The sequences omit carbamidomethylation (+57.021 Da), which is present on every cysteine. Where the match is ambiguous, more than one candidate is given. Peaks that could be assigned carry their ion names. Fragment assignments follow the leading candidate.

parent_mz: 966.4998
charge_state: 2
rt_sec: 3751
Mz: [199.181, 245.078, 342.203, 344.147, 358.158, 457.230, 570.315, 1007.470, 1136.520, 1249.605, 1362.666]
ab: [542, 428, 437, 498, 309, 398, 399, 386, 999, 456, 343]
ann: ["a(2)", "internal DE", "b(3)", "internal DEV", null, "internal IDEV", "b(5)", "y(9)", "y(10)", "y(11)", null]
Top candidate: IIDEVLIETDGTENKSR
How sure: 0.90
Elemental formula: C81H138N22O32; Mass error: +0.2 ppm; Cleavages seen: 5 of 16; Observed mass: 1930.985 Da; Order taken from the database: I1-D3, E4-V5, T9-R17

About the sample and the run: This one is from Microbacterium sp. LEw-1055. Experimental condition: strain: Viu22. Enzyme: trypsin. Acquisition was done on Q Exactive HF.